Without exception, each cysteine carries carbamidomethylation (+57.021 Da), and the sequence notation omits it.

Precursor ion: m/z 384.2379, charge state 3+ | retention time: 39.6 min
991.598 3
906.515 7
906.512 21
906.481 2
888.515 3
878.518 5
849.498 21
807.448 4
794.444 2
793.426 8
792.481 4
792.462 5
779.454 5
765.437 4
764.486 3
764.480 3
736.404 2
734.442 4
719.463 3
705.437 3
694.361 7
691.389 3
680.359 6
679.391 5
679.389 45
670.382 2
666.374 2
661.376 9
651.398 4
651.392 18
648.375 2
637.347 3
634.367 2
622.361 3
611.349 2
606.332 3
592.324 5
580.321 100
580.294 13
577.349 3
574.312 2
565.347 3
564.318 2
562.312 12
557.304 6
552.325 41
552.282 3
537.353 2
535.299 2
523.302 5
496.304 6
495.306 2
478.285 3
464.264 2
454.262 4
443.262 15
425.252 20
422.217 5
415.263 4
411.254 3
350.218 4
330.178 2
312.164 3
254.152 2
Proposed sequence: GGSKLHVIGGIL, 99%
PTMs: none
Chemical formula: C52H91N15O14
Theoretical neutral mass: 1149.6870 Da
Precursor mass error: +4.2 ppm
Share of listed intensity explained: 62%
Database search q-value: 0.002
Neutral mass: 1149.692 Da
Order not fixed by the main ion series: G1-K4
Explained peaks: 312.164 b4-H2O; 330.178 b4; 350.218 internal-LHV; 425.252 b9++; 443.262 b5; 552.325 a6; 562.312 b6-H2O; 580.321 b6; 651.392 a7; 661.376 b7-H2O; 679.389 b7; 764.480 a8; 792.481 b8; 849.498 b9; 878.518 a10; 888.515 b10-H2O; 906.515 b10

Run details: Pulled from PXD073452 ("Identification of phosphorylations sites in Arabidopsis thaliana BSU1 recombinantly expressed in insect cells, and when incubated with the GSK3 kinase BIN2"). The specimen is from Arabidopsis thaliana. Digestion of the proteins employed chymotrypsin.